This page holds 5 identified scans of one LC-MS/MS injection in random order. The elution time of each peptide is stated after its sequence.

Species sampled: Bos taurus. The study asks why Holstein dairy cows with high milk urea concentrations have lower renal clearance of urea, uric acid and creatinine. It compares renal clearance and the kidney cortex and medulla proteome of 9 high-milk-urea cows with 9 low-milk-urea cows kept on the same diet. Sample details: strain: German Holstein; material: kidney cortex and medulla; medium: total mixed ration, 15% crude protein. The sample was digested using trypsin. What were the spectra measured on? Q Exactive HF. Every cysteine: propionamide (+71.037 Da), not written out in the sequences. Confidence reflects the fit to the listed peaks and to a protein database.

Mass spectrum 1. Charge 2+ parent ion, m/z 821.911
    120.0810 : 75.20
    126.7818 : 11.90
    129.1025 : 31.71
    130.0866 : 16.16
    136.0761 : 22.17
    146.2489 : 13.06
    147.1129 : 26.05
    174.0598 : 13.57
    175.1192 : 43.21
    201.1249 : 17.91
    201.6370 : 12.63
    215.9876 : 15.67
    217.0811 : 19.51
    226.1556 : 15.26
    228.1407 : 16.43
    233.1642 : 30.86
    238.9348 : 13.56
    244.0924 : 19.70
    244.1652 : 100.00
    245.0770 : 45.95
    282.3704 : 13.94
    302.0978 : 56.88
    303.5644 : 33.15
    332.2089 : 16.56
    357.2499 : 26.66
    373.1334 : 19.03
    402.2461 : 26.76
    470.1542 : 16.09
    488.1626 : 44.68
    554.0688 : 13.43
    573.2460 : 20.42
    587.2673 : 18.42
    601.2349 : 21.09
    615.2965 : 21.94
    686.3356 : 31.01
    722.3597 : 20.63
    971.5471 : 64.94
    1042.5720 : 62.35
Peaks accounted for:
147.1129: y1
244.1652: y2
357.2499: y3
971.5471: y9
1042.5720: y10
245.0770: b2
302.0978: b3
373.1334: b4
488.1626: b5
129.1025: y1-H2O
130.0866: y1-NH3
226.1556: y2-H2O
470.1542: b5-H2O
217.0811: a2
244.0924: int(GAD)
First choice: DEGADIAGTEEVVIPK, 99%
Recorded at 61.2 min

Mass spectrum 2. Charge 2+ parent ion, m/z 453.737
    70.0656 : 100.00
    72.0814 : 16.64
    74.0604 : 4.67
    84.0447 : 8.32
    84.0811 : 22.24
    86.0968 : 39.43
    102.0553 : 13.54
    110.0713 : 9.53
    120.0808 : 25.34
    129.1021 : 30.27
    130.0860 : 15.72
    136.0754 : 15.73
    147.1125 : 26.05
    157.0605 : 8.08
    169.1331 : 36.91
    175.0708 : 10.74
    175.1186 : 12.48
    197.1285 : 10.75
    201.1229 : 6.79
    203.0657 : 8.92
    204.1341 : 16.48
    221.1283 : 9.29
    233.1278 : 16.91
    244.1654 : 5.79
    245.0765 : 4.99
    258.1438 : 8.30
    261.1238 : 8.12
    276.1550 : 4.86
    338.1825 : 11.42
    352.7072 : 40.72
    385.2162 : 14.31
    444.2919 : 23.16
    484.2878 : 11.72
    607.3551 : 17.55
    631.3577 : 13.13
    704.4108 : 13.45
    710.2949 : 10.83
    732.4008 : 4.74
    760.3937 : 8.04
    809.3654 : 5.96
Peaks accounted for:
175.1186: y1
444.2919: y4
607.3551: y5
704.4108: y6
352.7072: y6++
203.0657: b2
175.0708: a2
233.1278: int(PY-CO)
261.1238: int(PY)
70.0656: imm(P)
72.0814: imm(V)
86.0968: imm(L/I)
136.0754: imm(Y)
First choice: SDPYGVIR, 95%
Likely interfering peptide: RLDVFEK [z=2] - y1 147.1125, y2 276.1550, b3 385.2162, b4 484.2878, b5 631.3577, b6 760.3937
Recorded at 36.2 min

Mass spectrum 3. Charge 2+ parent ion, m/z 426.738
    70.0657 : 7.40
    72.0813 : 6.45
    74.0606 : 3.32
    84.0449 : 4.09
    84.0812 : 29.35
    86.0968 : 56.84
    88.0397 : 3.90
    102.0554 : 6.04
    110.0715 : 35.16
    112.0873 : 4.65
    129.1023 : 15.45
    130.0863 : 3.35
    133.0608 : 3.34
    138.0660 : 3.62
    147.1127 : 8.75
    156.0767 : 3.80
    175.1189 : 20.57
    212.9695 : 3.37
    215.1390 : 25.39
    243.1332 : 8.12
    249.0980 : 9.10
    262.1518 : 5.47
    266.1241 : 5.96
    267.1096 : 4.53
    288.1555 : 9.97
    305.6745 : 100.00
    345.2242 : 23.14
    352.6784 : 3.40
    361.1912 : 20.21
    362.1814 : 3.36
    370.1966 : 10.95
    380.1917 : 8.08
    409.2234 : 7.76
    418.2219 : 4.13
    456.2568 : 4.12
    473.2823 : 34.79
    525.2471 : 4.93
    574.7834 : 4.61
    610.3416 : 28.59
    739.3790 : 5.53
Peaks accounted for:
175.1189: y1
345.2242: y3
473.2823: y4
610.3416: y5
305.6745: y5++
739.3790: y6
370.1966: y6++
243.1332: b2
380.1917: b3
456.2568: y4-NH3
361.1912: y6-H2O++
362.1814: b3-H2O
215.1390: a2
418.2219: parent-NH3++
249.0980: int(EH-H2O)
266.1241: int(HQ)
267.1096: int(EH)
84.0449: imm(E-H2O)
86.0968: imm(L/I)
102.0554: imm(E)
110.0715: imm(H)
112.0873: imm(R-NH3)
First choice: LEHQGIR, 99%
Recorded at 9.9 min

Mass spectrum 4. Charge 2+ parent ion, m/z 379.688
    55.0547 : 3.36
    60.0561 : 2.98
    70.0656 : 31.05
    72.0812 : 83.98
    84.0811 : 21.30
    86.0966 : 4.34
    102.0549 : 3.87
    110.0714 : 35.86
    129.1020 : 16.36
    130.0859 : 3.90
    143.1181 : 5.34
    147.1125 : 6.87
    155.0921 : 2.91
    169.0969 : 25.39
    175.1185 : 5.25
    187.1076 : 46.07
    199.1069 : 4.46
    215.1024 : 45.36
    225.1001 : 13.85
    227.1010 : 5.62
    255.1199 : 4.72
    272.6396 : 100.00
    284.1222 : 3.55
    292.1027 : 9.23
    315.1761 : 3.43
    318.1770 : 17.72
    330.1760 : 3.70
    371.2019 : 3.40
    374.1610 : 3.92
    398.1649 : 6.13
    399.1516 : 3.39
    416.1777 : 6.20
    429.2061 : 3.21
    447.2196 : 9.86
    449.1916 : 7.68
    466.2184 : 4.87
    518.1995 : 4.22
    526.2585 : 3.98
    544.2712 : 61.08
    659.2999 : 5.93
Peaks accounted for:
147.1125: y1
318.1770: y3
447.2196: y4
544.2712: y5
272.6396: y5++
659.2999: y6
215.1024: b2
129.1020: y1-H2O
130.0859: y1-NH3
429.2061: y4-H2O
526.2585: y5-H2O
187.1076: a2
199.1069: int(PE-CO)
227.1010: int(PE)
284.1222: int(PEG)
398.1649: int(PEGN)
399.1516: int(DPEG)
70.0656: imm(P)
72.0812: imm(V)
84.0811: imm(K-NH3)
102.0549: imm(E)
First choice: VDPEGNK, 99%
Recorded at 8.1 min

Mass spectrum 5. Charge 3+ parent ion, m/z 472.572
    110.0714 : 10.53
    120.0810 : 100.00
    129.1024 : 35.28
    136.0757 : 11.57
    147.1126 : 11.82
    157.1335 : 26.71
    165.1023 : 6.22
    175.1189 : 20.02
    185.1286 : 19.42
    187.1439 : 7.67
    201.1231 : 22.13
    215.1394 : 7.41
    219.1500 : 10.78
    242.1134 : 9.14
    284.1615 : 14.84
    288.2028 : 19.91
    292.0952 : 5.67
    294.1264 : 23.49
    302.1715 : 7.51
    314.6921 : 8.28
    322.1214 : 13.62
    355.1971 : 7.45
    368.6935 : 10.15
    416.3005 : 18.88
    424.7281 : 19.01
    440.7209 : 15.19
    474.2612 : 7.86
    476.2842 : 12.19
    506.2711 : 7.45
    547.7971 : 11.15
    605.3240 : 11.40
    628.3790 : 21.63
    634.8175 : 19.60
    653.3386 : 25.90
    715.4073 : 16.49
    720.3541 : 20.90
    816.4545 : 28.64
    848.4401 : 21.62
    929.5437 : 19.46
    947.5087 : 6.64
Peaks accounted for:
175.1189: y1
288.2028: y2
476.2842: y4
605.3240: y5
720.3541: y6
848.4401: y7
424.7281: y7++
947.5087: y8
474.2612: y8++
547.7971: y9++
634.8175: y10++
322.1214: b2
294.1264: a2
187.1439: int(TL-CO)
215.1394: int(TL)
284.1615: int(STL-H2O)
302.1715: int(STL)
120.0810: imm(F)
First choice: FCFVKDESTLR, 99%
Likely interfering peptide: IASTILTSPDLRK [z=3] - y1 147.1126, b2 185.1286, y3 416.3005, y5 628.3790, y6 715.4073, y7 816.4545, y8 929.5437
Recorded at 44.4 min